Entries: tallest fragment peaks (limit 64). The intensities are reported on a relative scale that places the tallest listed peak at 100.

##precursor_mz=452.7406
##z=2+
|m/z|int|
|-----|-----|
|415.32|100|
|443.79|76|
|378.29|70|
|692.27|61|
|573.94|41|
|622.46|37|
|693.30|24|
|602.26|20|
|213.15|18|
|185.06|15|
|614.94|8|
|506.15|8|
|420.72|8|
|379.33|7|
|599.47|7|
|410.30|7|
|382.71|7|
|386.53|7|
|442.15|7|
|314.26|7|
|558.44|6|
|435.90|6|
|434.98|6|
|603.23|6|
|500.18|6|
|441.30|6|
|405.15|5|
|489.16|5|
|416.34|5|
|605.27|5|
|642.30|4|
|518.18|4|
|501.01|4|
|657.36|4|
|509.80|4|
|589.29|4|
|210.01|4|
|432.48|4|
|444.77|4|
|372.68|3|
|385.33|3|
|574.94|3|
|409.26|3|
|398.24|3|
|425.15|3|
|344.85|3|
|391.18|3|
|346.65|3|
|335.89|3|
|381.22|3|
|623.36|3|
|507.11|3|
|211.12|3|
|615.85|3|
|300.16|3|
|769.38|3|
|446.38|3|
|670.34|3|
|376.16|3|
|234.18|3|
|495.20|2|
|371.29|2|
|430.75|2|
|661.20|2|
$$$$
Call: VLSVDSER
Confidence in the match: 0.90
Not ruled out: none close
Precursor error: +0.5 ppm; Bond coverage: 4 of 7; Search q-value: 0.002; From protein: S1 motif domain-containing protein (CHLRE_10g432200v5, A8IB56); Residues: 87-94; Stretches of unproven order: V1-L2, S6-R8
Peak labels:
443.79 → precursor-H2O++
692.27 → y6
693.30 → y6 iso1
213.15 → b2
185.06 → a2
506.15 → y4
605.27 → y5
391.18 → y3
381.22 → b4-H2O
507.11 → y4 iso1
300.16 → b3

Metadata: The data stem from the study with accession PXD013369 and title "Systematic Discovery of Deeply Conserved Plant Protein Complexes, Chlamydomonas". Sample origin: Chlamydomonas reinhardtii. Sample conditions: run type: fraction series; strain: UTEX 2337 (cell wall-less); material: whole cells; extract: nuclear extract (CelLytic PN kit); method: size exclusion fractionation (BioSep-SEC-s4000), Orbitrap Fusion; fraction: 14. Proteins were proteolysed with trypsin. Fragment m/z values are accurate only to about 0.5.